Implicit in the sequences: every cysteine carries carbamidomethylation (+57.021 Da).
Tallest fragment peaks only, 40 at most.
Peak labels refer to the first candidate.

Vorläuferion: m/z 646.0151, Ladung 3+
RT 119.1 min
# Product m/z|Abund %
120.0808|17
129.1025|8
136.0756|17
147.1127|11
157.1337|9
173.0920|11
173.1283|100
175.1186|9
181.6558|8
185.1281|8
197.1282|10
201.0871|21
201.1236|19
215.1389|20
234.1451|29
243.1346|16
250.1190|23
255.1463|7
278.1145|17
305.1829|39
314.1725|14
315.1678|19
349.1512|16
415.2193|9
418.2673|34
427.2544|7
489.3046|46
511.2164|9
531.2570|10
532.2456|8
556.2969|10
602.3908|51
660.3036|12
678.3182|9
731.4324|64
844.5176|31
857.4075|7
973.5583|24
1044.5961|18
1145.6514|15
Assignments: 147.1127 -> y1 +K; 234.1451 -> y2 +S; 305.1829 -> y3 +A; 418.2673 -> y4 +L; 489.3046 -> y5 +A; 602.3908 -> y6 +L; 731.4324 -> y7 +E; 844.5176 -> y8 +L; 973.5583 -> y9 +E; 1044.5961 -> y10 +A; 1145.6514 -> y11 +T; 201.1236 -> b2 +SI; 315.1678 -> b3 +N; 678.3182 -> b6 +YAE; 129.1025 -> y1-H2O; 531.2570 -> b5-H2O; 532.2456 -> b5-NH3; 660.3036 -> b6-H2O; 173.1283 -> a2; 157.1337 -> internal-LA-CO; 173.0920 -> internal-TA; 185.1281 -> internal-LA; 197.1282 -> internal-LT-H2O; 201.0871 -> internal-AE; 215.1389 -> internal-LT; 243.1346 -> internal-EL; 250.1190 -> internal-NY-CO; 278.1145 -> internal-NY; 314.1725 -> internal-AEL; 349.1512 -> internal-NYA; 415.2193 -> internal-AELT; 427.2544 -> internal-LELA; 136.0756 -> imm(Y)
Best match: SINYAELTAELELALASK
Estimated probability: 99%
Modified residues: none
Intensity explained: 92%
Cleavages seen: 14 of 17
Measured neutral mass: 1935.023 Da

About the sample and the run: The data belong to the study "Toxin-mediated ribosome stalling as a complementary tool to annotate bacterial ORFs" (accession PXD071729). Sample origin: Mycobacterium tuberculosis H37Rv. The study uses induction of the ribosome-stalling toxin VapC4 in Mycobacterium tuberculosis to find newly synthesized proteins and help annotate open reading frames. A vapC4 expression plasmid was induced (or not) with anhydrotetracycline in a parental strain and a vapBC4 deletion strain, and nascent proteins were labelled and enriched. Protease for the digest: trypsin. The instrument in this experiment was Orbitrap Eclipse.